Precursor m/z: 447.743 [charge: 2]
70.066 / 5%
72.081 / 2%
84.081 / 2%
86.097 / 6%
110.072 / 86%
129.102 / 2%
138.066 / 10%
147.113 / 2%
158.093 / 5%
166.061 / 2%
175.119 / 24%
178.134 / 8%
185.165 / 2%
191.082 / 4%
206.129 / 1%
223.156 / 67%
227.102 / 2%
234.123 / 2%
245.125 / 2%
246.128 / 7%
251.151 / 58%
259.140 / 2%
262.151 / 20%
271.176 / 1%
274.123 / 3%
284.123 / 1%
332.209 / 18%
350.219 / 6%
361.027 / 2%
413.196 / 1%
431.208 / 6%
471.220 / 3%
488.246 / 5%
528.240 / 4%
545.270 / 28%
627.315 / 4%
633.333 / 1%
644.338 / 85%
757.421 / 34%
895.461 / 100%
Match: HLVGPESR
Conf.: very strong
PTMs: none
Chemical formula: C38H63N13O12
Calculated monoisotopic mass: 893.4719 Da
Matched intensity: 75%
Protein match: Acyl-CoA dehydrogenase (acdA1, A0ABY3YTN0)
Position in protein: 383-390
Species: Streptomyces rimosus
Order not fixed by the main ion series: P5-E6
Marked peaks: 70.066 -> imm. P | 72.081 -> imm. V | 86.097 -> imm. L/I | 110.072 -> imm. H | 158.093 -> y1-NH3 | 175.119 -> y1 | 223.156 -> a2 | 227.102 -> int PE | 245.125 -> y2-NH3 | 251.151 -> b2 | 262.151 -> y2 | 284.123 -> int GPE | 332.209 -> b3-H2O | 350.219 -> b3 | 471.220 -> y4-NH3 | 488.246 -> y4 | 528.240 -> y5-NH3 | 545.270 -> y5 | 627.315 -> y6-NH3 | 633.333 -> b6 | 644.338 -> y6 | 757.421 -> y7

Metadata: This sample is of Streptomyces rimosus subsp. rimosus origin. Experimental condition: material: cells. Proteins were digested with trypsin. The data come from Q Exactive HF. The software merged each recognised isotope cluster into one peak at charge 1.